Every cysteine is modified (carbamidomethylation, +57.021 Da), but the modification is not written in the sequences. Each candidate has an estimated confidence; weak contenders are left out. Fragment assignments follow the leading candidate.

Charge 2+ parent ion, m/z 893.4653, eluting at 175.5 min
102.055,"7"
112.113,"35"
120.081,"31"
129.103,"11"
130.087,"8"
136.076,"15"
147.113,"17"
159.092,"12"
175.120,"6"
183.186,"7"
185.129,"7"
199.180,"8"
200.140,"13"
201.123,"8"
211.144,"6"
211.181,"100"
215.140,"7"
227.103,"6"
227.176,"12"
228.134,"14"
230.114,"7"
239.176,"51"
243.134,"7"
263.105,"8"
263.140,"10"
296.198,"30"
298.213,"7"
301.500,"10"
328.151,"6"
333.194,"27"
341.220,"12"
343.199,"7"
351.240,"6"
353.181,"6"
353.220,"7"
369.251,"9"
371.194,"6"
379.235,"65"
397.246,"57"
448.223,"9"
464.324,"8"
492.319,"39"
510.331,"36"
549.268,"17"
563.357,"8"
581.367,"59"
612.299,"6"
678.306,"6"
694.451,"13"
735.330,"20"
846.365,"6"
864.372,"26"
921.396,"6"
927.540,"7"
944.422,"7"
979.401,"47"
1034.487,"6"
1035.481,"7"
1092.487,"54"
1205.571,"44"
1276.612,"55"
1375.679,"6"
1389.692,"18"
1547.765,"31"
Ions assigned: 147.113 [y1], 333.194 [y2], 448.223 [y3], 549.268 [y4], 678.306 [y5], 735.330 [y6], 864.372 [y7], 979.401 [y8], 1092.487 [y9], 1205.571 [y10], 1276.612 [y11], 1389.692 [y12], 1547.765 [y14], 239.176 [b2], 296.198 [b3], 397.246 [b4], 510.331 [b5], 581.367 [b6], 694.451 [b7], 129.103 [y1-H2O], 130.087 [y1-NH3], 846.365 [y7-H2O], 379.235 [b4-H2O], 492.319 [b5-H2O], 563.357 [b6-H2O], 211.181 [a2], 369.251 [a4], 185.129 [int(LA)], 199.180 [int(LI-CO)], 215.140 [int(TL)], 227.176 [int(LI)], 298.213 [int(LAL)], 343.199 [int(GTLA)], 102.055 [E immonium], 159.092 [W immonium]
Sequence: (+26.02)-VLGTLALIDEGETDWK
Probability correct: 75%
Not ruled out: (+26.02)-VLGTIALIDEGETDWK [10%]
Neutral mass: 1784.916 Da

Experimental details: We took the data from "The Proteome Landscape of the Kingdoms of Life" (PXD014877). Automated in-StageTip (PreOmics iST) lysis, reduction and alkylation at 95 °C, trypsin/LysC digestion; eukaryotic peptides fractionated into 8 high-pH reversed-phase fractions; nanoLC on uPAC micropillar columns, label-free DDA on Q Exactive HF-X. Recorded for this sample: organism: Gallus gallus; fraction: high-pH fraction 7. Proteins were subjected to digestion with trypsin. Acquired with HCD fragmentation.